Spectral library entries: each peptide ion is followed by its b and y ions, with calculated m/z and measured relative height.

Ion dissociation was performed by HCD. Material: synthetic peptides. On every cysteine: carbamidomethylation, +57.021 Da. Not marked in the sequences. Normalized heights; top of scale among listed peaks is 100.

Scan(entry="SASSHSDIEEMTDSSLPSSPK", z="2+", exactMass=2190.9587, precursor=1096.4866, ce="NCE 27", peakList={244.166: (29, "y(2)"), 331.198: (11, "y(3)"), 418.230: (5, "y(4)"), 470.199: (22, "b(5)"), 515.282: (100, "y(5)"), 557.231: (17, "b(6)"), 628.366: (9, "y(6)"), 672.258: (26, "b(7)"), 715.398: (5, "y(7)"), 785.342: (26, "b(8)"), 802.430: (24, "y(8)"), 914.385: (24, "b(9)"), 917.457: (9, "y(9)"), 930.420: (25, "y(17)(2+)"), 973.936: (11, "y(18)(2+)"), 1017.452: (21, "y(19)(2+)"), 1018.505: (19, "y(10)"), 1043.428: (16, "b(10)"), 1149.546: (16, "y(11)"), 1174.468: (14, "b(11)"), 1275.516: (7, "b(12)"), 1278.588: (21, "y(12)"), 1390.543: (14, "b(13)"), 1407.631: (27, "y(13)"), 1477.575: (4, "b(14)"), 1520.715: (13, "y(14)"), 1564.607: (6, "b(15)"), 1635.742: (11, "y(15)"), 1677.691: (27, "b(16)"), 1722.774: (25, "y(16)")})

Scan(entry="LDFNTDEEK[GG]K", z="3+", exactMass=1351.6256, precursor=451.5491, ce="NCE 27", peakList={147.113: (24, "y(1)"), 229.118: (90, "b(2)"), 376.187: (17, "b(3)"), 389.251: (53, "y(2)"), 432.209: (16, "y(6)(2+)"), 489.230: (21, "y(7)(2+)"), 490.230: (23, "b(4)"), 518.293: (55, "y(3)"), 562.765: (38, "y(8)(2+)"), 591.277: (14, "b(5)"), 620.278: (40, "y(9)(2+)"), 647.336: (83, "y(4)"), 706.304: (14, "b(6)"), 762.363: (78, "y(5)"), 863.411: (100, "y(6)"), 977.453: (52, "y(7)")})

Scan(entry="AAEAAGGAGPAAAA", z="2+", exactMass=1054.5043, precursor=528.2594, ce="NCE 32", peakList={143.081: (92, "b(2)"), 161.092: (100, "y(2)"), 232.129: (9, "y(3)"), 272.124: (57, "b(3)"), 343.161: (41, "b(4)"), 414.198: (22, "b(5)"), 457.241: (16, "y(6)"), 599.278: (27, "b(8)"), 642.321: (11, "y(9)"), 656.300: (88, "b(9)"), 753.353: (19, "b(10)"), 824.390: (71, "b(11)"), 895.427: (33, "b(12)")})

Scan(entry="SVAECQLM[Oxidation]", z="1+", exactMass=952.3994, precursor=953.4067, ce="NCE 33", peakList={166.053: (81, "y(1)"), 187.108: (40, "b(2)"), 258.145: (45, "b(3)"), 279.137: (100, "y(2)"), 387.187: (57, "b(4)"), 407.196: (20, "y(3)"), 547.218: (21, "b(5)"), 567.227: (53, "y(4)"), 675.277: (24, "b(6)"), 767.306: (9, "y(6)"), 788.361: (14, "b(7)")})

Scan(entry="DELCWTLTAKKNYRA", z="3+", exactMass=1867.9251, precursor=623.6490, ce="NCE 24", peakList={245.077: (54, "b(2)"), 358.161: (14, "b(3)"), 425.748: (2, "y(7)(2+)"), 476.272: (5, "y(8)(2+)"), 518.192: (5, "b(4)"), 523.262: (3, "y(4)"), 532.814: (5, "y(9)(2+)"), 583.338: (20, "y(10)(2+)"), 651.357: (2, "y(5)"), 676.378: (60, "y(11)(2+)"), 756.393: (100, "y(12)(2+)"), 812.935: (66, "y(13)(2+)"), 850.489: (2, "y(7)")})

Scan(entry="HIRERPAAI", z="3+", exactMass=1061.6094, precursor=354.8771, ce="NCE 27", peakList={132.102: (42, "y(1)"), 203.139: (8, "y(2)"), 204.129: (4, "b(3)(2+)"), 251.150: (4, "b(2)"), 268.651: (2, "b(4)(2+)"), 346.701: (12, "b(5)(2+)"), 371.229: (4, "y(4)"), 395.228: (4, "b(6)(2+)"), 406.741: (40, "y(7)(2+)"), 430.746: (56, "b(7)(2+)"), 463.283: (94, "y(8)(2+)"), 466.265: (100, "b(8)(2+)"), 527.330: (2, "y(5)"), 656.373: (4, "y(6)")})

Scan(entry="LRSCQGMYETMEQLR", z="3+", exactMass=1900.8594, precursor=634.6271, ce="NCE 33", peakList={175.119: (32, "y(1)"), 270.192: (3, "b(2)"), 288.203: (9, "y(2)"), 351.671: (13, "b(6)(2+)"), 357.224: (2, "b(3)"), 389.200: (2, "y(6)(2+)"), 416.262: (27, "y(3)"), 417.191: (4, "b(7)(2+)"), 498.723: (2, "b(8)(2+)"), 517.255: (2, "b(4)"), 545.304: (65, "y(4)"), 645.314: (11, "b(5)"), 676.345: (57, "y(5)"), 702.335: (73, "b(6)"), 777.392: (100, "y(6)"), 833.376: (85, "b(7)"), 906.435: (64, "y(7)"), 996.439: (22, "b(8)"), 1069.498: (39, "y(8)"), 1125.482: (15, "b(9)"), 1226.529: (3, "b(10)")})

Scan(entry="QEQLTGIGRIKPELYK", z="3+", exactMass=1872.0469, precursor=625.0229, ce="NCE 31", peakList={147.113: (36, "y(1)"), 258.108: (22, "b(2)"), 310.176: (30, "y(2)"), 325.181: (4, "y(5)(2+)"), 386.167: (6, "b(3)"), 423.260: (16, "y(3)"), 552.332: (16, "y(9)(2+)"), 608.874: (4, "y(10)(2+)"), 637.385: (62, "y(11)(2+)"), 649.356: (24, "y(5)"), 687.909: (100, "y(12)(2+)"), 744.451: (62, "y(13)(2+)"), 777.451: (2, "y(6)"), 808.480: (44, "y(14)(2+)"), 863.978: (4, "b(15)(2+)"), 873.001: (10, "y(15)(2+)")})

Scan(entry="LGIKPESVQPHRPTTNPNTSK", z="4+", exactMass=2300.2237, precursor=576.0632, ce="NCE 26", peakList={171.113: (3, "b(2)"), 450.569: (15, "y(12)(3+)"), 476.777: (8, "b(9)(2+)"), 546.288: (5, "y(5)"), 558.294: (3, "y(10)(2+)"), 585.988: (3, "b(16)(3+)"), 626.823: (5, "y(11)(2+)"), 630.654: (13, "y(17)(3+)"), 673.352: (5, "y(18)(3+)"), 675.350: (100, "y(12)(2+)"), 725.419: (13, "b(7)"), 730.054: (10, "y(20)(3+)"), 739.379: (10, "y(13)(2+)"), 824.488: (18, "b(8)"), 878.479: (3, "b(16)(2+)"), 945.477: (3, "y(17)(2+)"), 952.546: (3, "b(9)")})

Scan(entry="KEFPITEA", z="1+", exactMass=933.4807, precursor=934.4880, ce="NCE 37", peakList={219.098: (19, "y(2)"), 258.145: (56, "b(2)"), 320.145: (79, "y(3)"), 405.213: (100, "b(3)"), 502.266: (24, "b(4)"), 530.282: (88, "y(5)"), 615.350: (23, "b(5)"), 677.350: (21, "y(6)")})

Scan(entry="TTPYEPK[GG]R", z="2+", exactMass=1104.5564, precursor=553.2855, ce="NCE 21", peakList={203.103: (7, "b(2)"), 452.238: (100, "y(6)(2+)"), 502.762: (1, "y(7)(2+)"), 514.310: (3, "y(3)"), 643.352: (2, "y(4)"), 806.416: (1, "y(5)"), 903.468: (14, "y(6)")})

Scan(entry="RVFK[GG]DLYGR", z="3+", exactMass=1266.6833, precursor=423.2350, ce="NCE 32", peakList={175.119: (14, "y(1)"), 232.140: (30, "y(2)"), 254.648: (1, "y(4)(2+)"), 256.177: (11, "b(2)"), 323.195: (2, "b(4)(2+)"), 380.709: (1, "b(5)(2+)"), 395.204: (100, "y(3)"), 403.245: (26, "b(3)"), 508.288: (49, "y(4)"), 623.315: (49, "y(5)"), 645.383: (6, "b(4)"), 760.410: (12, "b(5)"), 865.453: (1, "y(6)"), 873.494: (2, "b(6)")})

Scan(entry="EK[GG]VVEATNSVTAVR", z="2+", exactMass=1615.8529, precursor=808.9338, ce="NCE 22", peakList={175.119: (15, "y(1)"), 274.187: (7, "y(2)"), 345.224: (12, "y(3)"), 372.188: (44, "b(2)"), 446.272: (22, "y(4)"), 471.256: (47, "b(3)"), 545.341: (7, "y(5)"), 570.325: (25, "b(4)"), 632.373: (11, "y(6)"), 699.367: (15, "b(5)"), 744.412: (11, "y(13)(2+)"), 746.416: (24, "y(7)"), 770.404: (11, "b(6)"), 847.463: (46, "y(8)"), 871.452: (13, "b(7)"), 918.500: (72, "y(9)"), 1047.543: (91, "y(10)"), 1146.611: (100, "y(11)"), 1171.595: (8, "b(10)"), 1245.680: (69, "y(12)"), 1442.749: (11, "b(13)")})

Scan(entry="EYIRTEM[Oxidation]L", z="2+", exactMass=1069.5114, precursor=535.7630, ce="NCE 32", peakList={132.102: (37, "y(1)"), 279.137: (43, "y(2)"), 293.113: (28, "b(2)"), 471.242: (3, "y(7)(2+)"), 562.298: (13, "b(4)"), 663.346: (10, "b(5)"), 665.329: (73, "y(5)"), 778.413: (100, "y(6)"), 792.389: (62, "b(6)"), 939.424: (33, "b(7)"), 941.476: (13, "y(7)")})